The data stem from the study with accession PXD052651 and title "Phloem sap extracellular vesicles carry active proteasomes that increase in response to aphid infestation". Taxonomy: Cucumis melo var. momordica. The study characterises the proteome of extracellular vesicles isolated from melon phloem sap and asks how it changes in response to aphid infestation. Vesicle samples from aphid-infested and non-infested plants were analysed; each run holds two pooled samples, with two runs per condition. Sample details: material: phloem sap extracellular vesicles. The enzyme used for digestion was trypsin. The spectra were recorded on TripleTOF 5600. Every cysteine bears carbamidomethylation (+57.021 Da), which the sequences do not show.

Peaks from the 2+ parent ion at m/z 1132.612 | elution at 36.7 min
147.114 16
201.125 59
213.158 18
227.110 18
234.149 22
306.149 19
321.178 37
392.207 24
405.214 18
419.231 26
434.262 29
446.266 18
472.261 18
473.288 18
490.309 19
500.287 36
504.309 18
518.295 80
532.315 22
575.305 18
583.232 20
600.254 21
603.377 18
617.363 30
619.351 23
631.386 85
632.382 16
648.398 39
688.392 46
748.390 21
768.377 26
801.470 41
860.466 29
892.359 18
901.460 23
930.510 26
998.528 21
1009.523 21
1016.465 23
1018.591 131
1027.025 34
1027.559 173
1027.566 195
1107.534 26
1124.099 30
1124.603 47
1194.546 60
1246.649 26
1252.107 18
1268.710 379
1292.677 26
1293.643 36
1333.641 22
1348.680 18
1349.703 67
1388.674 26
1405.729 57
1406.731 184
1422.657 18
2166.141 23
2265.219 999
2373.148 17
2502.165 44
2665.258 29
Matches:
- VLGTFIVEGGGTDVRDTLLSSK (0.99)
Chemical formula: C99H166N26O34; Calculated mass: 2263.2060 Da; Matched intensity: 18%; Source protein: mannosyl-glycoprotein endo-beta-N-acetylglucosaminidase (E5676_scaffold529G00270, A0A5A7SX49); Species: Cucumis melo
Assignments: {"y1": 147.114, "b2": 213.158, "y2": 234.149, "y3": 321.178, "y4": 434.262, "b5-H2O": 500.287, "b5": 518.295, "b6": 631.386, "y6": 648.398, "y9": 1018.591, "parent-NH3++": 1124.099, "parent-NH3++ M+1": 1124.603, "b13": 1246.649, "y13": 1348.680, "y14-NH3": 1388.674, "y14": 1405.729}